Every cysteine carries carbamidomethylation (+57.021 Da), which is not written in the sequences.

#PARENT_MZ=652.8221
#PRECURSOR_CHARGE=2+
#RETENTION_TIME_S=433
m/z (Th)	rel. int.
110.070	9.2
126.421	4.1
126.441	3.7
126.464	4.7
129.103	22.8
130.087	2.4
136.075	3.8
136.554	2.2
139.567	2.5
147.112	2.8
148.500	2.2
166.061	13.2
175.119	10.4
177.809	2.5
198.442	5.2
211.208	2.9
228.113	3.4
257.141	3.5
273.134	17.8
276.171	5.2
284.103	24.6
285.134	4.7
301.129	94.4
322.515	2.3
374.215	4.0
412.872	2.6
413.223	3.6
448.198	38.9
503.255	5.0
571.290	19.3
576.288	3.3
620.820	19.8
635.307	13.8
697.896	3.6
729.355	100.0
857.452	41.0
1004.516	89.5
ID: YHFKPEEAQR
Est. probability: 99%
Lower-ranked matches: none
Modifications: none
Molecular formula: C59H85N17O17
Share of listed intensity explained: 76%
Protein match: non-specific serine/threonine protein kinase (SMACR_01589, A0A8S8ZWW1)
Protein's organism: Sordaria macrospora
Fragment ions: {"729.355": "y6+", "301.129": "b2+", "1004.516": "y8+", "857.452": "y7+", "448.198": "b3+", "571.290": "y9++", "273.134": "a2+", "175.119": "y1+", "110.070": "H immonium", "276.171": "int(FK)", "503.255": "y4+", "285.134": "int(HF)", "374.215": "y3+", "136.075": "Y immonium", "257.141": "int(HF-CO)", "576.288": "b4+"}

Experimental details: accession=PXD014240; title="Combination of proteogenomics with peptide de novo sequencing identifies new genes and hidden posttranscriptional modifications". The origin of the sample is Sordaria macrospora. Sample details: strain: R19027 (wild type); genotype: wild type; genome: PRJNA391581; material: mycelium; time: 7 days; medium: BMM liquid medium; method: trypsin digestion, pH 8. Proteolytic enzyme: trypsin.